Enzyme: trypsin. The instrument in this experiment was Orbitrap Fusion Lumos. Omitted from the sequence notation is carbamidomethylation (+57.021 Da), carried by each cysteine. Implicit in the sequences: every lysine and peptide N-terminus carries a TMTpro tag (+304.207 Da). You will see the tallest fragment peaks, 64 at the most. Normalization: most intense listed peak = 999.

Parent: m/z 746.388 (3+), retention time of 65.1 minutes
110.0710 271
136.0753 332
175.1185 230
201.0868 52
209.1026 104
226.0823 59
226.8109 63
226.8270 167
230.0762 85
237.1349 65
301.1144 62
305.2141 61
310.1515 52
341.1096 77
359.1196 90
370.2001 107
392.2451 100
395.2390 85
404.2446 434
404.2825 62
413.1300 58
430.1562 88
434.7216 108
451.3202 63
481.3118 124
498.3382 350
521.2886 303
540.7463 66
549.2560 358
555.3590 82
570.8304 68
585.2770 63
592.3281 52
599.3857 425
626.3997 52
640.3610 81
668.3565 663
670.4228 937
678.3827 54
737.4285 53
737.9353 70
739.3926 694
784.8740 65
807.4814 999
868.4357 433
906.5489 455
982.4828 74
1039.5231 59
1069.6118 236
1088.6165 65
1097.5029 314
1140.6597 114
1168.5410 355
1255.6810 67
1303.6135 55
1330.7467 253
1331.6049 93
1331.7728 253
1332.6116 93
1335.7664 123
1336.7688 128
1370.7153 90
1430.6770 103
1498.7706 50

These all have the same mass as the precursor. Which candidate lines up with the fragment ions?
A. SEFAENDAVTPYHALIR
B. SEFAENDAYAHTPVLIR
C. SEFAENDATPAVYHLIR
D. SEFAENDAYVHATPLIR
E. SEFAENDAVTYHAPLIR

D, i.e. SEFAENDAYVHATPLIR. Matched b and y ions: 14 for A, 16 for B, 14 for C, 22 for D and 15 for E.

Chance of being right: 0.99
Fragment annotation:
807.48: y7+
670.42: y6+
739.39: b4+
668.36: b3+
906.55: y8+
404.24: y7++
868.44: b5+
599.39: y5+
1168.54: b8+
498.34: y4+
136.08: imm. Y
1097.50: b7+
521.29: b2+
110.07: imm. H
1069.61: y9+
175.12: y1+
481.31: y4-NH3+
1140.66: y10+
209.10: internal HA
1430.68: b10+
392.25: b1+
1332.61: b9+ isotope
1331.60: b9+
359.12: internal END
430.16: internal AEND
230.08: internal ND
395.24: y7-H2O++
640.36: a3+
341.11: internal END-H2O
982.48: b6+
570.83: y10++
1255.68: y11+
237.13: internal VH
301.11: internal NDA
305.21: whole tag
1303.61: a9+
310.15: internal HAT
201.09: internal AE
1498.77: y13+